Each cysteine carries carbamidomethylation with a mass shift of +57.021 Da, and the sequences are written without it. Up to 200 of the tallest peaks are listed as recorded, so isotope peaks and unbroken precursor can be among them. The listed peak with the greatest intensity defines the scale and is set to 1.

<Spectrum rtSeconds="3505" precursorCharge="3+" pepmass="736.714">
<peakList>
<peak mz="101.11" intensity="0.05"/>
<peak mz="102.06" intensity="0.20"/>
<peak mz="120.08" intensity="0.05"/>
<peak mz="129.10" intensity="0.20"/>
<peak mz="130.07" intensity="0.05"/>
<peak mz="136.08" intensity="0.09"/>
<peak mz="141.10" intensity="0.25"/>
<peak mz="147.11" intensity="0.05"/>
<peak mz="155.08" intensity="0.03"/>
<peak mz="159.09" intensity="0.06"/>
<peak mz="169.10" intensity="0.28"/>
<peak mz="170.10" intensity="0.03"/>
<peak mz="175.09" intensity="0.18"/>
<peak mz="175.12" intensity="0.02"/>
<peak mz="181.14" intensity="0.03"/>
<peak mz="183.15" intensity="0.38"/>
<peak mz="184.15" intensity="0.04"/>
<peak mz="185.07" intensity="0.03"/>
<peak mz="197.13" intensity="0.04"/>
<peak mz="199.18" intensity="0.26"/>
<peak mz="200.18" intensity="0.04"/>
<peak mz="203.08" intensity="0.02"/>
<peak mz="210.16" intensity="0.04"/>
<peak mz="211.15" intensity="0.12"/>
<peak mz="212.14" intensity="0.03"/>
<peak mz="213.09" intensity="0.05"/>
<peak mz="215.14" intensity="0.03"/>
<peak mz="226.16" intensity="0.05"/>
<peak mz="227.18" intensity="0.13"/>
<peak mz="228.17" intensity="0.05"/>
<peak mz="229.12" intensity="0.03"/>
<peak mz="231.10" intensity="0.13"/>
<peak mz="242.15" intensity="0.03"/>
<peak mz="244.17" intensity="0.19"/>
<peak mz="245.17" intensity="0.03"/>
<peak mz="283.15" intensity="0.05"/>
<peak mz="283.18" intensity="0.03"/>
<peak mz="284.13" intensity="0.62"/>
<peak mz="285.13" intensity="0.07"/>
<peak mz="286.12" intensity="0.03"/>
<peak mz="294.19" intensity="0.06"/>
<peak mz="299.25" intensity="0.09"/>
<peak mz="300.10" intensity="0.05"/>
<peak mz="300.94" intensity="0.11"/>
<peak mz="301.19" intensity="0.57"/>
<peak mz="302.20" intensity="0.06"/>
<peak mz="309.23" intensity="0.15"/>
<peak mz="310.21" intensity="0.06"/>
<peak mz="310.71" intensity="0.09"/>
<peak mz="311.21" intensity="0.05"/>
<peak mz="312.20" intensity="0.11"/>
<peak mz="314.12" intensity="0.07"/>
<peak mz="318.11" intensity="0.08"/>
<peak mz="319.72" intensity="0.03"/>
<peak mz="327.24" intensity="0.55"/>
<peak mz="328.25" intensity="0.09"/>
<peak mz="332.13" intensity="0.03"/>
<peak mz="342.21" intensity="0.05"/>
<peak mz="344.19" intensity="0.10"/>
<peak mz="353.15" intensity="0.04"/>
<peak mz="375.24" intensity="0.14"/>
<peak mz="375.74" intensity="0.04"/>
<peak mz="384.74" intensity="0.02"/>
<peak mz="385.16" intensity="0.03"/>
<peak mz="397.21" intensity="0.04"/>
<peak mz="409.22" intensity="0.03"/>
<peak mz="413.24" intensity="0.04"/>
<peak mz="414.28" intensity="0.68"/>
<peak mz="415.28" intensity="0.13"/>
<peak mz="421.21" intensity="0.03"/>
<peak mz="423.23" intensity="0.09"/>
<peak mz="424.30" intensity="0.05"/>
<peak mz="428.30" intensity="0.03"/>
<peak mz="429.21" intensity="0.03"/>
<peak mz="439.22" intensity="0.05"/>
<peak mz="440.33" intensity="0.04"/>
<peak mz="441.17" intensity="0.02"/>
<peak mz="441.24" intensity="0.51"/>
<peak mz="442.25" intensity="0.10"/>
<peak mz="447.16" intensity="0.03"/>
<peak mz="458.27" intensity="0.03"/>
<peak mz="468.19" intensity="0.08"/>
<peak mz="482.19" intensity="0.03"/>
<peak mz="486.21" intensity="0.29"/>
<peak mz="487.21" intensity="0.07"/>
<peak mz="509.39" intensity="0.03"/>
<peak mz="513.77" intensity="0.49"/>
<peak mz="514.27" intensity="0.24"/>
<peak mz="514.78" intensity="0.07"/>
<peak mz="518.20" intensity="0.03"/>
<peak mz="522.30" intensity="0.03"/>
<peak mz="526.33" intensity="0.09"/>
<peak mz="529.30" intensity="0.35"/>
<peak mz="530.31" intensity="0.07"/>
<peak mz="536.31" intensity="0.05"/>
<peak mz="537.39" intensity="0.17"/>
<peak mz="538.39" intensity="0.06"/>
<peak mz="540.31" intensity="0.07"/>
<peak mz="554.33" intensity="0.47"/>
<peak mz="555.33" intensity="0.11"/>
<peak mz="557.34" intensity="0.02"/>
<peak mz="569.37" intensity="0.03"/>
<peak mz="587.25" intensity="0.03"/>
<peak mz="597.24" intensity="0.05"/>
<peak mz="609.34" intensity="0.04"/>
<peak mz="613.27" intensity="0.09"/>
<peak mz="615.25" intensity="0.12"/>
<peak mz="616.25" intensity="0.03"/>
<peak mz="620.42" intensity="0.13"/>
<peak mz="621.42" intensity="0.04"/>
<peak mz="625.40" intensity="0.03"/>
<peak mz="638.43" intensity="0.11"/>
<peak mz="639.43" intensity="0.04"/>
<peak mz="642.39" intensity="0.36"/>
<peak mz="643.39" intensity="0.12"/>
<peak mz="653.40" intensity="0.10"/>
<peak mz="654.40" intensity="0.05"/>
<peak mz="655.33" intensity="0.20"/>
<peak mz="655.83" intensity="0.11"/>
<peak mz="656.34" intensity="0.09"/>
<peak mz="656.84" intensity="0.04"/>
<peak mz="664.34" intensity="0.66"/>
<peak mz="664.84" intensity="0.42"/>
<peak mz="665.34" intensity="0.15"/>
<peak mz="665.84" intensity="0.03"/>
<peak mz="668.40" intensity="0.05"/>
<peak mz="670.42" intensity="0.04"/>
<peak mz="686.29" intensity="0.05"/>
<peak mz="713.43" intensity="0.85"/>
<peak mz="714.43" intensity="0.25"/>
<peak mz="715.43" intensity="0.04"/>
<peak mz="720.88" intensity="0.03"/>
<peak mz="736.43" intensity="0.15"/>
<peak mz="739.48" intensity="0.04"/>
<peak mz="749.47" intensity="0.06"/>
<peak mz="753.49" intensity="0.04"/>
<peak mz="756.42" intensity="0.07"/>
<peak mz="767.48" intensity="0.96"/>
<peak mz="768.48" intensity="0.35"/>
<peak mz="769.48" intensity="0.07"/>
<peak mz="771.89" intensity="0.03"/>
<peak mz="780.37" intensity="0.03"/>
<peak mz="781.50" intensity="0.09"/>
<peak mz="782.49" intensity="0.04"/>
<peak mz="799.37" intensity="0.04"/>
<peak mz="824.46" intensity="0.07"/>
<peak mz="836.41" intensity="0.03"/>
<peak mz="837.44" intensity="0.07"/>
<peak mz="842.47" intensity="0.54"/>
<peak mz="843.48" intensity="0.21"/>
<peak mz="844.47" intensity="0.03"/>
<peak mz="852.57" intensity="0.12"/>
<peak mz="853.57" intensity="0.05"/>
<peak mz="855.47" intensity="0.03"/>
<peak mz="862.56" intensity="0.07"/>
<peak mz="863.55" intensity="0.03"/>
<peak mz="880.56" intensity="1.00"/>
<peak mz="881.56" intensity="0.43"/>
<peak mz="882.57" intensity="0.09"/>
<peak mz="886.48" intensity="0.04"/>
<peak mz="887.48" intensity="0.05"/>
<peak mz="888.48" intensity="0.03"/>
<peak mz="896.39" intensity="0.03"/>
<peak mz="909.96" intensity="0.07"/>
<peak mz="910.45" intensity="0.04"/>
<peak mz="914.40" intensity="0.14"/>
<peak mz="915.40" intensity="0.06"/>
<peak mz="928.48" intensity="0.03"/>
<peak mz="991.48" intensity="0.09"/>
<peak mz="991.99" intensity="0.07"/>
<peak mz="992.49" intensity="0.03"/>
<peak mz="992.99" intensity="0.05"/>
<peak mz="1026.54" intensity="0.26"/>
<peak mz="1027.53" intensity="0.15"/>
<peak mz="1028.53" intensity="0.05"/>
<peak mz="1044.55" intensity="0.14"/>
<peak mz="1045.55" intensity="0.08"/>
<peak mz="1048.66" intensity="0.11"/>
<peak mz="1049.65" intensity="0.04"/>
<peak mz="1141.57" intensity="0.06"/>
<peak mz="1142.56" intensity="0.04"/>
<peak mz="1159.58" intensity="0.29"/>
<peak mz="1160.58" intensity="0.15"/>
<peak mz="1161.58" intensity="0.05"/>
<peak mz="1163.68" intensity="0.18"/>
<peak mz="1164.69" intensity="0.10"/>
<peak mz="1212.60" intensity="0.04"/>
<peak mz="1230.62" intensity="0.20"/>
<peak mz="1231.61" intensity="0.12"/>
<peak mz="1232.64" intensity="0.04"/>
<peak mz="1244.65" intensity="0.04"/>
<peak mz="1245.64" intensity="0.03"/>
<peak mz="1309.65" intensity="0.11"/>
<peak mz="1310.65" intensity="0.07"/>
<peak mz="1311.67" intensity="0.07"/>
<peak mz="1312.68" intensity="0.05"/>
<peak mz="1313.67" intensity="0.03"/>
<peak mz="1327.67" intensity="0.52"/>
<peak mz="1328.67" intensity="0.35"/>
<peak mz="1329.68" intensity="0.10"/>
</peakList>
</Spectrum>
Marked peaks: y1 +R at 175.12; y3 +SF at 409.22; y4 +I at 522.30; y5 +S at 609.34; y6 +F at 756.42; y7 +V at 855.47; y13^2 at 771.89; y14^2 +E at 836.41; y16^2 +YF at 991.48; b2 +LL at 227.18; y9-H2O^2 at 540.31; a2 at 199.18; imm(F) at 120.08; imm(Y) at 136.08; a2 M+1 at 200.18; y16^2 M+1 at 991.99; y16^2 M+2 at 992.49; y16^2 M+3 at 992.99
Proposed peptide: LLYFENDDTNKVFSISFR (tentative)
Neutral mass: 2207.120 Da

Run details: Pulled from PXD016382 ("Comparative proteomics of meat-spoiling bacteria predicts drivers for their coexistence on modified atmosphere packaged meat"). Conditions of this sample: material: bacterial cells; medium: meat simulation medium; time: exponential growth phase. The protein sample was treated with trypsin for digestion. Fragmentation by HCD; spectra measured on Q Exactive HF-X.